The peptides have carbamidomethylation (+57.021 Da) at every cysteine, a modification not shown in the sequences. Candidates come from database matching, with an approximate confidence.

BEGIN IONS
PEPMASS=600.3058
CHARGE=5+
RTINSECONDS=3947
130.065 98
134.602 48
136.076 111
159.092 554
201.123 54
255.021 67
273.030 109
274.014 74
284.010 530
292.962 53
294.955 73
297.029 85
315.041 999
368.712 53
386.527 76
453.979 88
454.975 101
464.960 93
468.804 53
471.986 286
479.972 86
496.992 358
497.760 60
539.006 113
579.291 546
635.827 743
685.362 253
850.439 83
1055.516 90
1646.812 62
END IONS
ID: FN(deam)EIHSLNVLEGSWVLYELSNYRGR at M+1 (low, 55%); or FNEIHSLN(deam)VLEGSWVLYELSNYRGR at M+1 (very low, 30%)
Source protein: Gamma-crystallin D (CRYGD, P07320)
Residues: 118-142
Matched peaks for the leading candidate:
imm Y: 136.08
imm W: 159.09
internal SL: 201.12
y9+++: 386.53
y8++: 497.76
y9++: 579.29
y10++: 635.83
y11++: 685.36
y14++: 850.44
b9: 1055.52

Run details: The biological source of the sample is Homo sapiens. Experimental condition: material: lens fiber cells; extract: urea-insoluble fraction; lens region: outer nucleus. The protease here was trypsin. MS/MS on Q Exactive, fragmentation by HCD.